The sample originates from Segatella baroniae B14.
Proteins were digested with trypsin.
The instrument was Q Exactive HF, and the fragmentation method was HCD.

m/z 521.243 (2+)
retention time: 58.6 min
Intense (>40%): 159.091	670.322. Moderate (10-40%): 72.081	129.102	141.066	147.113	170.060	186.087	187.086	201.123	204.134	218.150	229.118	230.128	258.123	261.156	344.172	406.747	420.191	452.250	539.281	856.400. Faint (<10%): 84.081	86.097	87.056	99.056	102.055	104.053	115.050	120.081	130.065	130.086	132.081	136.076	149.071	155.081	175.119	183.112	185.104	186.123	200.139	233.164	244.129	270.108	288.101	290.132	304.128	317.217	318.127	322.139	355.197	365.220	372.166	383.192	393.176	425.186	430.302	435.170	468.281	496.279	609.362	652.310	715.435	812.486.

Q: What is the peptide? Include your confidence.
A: GGAWMSSFAK [99%]

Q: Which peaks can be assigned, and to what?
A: 84.081 (imm. K-NH3); 87.056 (a2); 104.053 (imm. M); 115.050 (b2); 120.081 (imm. F); 129.102 (y1-H2O); 130.086 (y1-NH3); 147.113 (y1); 159.091 (imm. W); 186.087 (b3); 200.139 (y2-H2O); 201.123 (y2-NH3); 218.150 (y2); 230.128 (internal AW-CO); 258.123 (internal AW); 290.132 (internal WM-CO); 304.128 (internal SSF-H2O); 318.127 (internal WM); 322.139 (internal SSF); 344.172 (a4); 365.220 (y3); 372.166 (b4); 393.176 (internal SSFA); 420.191 (y7-NH3^2); 452.250 (y4); 539.281 (y5); 652.310 (y6-H2O); 670.322 (y6); 856.400 (y7)
Likely co-fragmented peptide: VEPGDILIGK (2+), giving 204.134 (y2); 229.118 (b2); 317.217 (y3); 383.192 (b4); 430.302 (y4); 715.435 (y7); 812.486 (y8)